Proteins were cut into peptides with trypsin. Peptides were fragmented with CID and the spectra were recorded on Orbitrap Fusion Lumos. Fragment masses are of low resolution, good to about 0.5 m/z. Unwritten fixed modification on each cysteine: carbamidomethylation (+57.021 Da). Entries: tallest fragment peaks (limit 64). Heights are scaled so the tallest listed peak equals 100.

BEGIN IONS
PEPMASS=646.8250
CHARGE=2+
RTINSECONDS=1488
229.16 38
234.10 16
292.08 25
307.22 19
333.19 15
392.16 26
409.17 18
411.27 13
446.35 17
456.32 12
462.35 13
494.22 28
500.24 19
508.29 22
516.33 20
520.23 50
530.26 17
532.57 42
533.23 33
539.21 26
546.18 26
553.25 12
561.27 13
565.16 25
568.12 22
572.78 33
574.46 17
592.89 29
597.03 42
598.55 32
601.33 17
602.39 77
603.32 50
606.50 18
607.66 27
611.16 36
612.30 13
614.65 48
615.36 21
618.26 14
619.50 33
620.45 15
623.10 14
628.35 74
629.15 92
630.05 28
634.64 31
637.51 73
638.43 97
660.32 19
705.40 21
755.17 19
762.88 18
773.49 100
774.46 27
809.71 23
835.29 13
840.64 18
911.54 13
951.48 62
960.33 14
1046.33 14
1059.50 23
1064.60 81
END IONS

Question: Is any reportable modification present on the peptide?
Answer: Yes, it bears dioxidation on M3.

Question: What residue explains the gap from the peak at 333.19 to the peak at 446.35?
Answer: The two peaks differ by 113.16; this matches leucine or isoleucine (L/I), residue mass 113.08.

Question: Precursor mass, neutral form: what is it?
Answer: 1291.635 Da, the result of (m/z minus 1.00728) times 2.

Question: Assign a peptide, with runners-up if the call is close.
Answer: VEM(diox)QPTELVSK (prob. 90%)

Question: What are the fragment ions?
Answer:
234.10,y2
333.19,y3
446.35,y4
773.49,y7
1064.60,y9
533.23,y9 2+
229.16,b2
392.16,b3
520.23,b4
960.33,b8
1059.50,b9
637.51,p-H2O 2+
774.46,y7 M+1

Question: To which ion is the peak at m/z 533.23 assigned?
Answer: m/z 533.23 is assigned as y9 2+, that is, the last 9 residues (MQPTELVSK), charge 2+.

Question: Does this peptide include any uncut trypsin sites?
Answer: The peptide contains none.

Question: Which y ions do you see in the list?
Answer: y2, y3, y4, y7 and y9.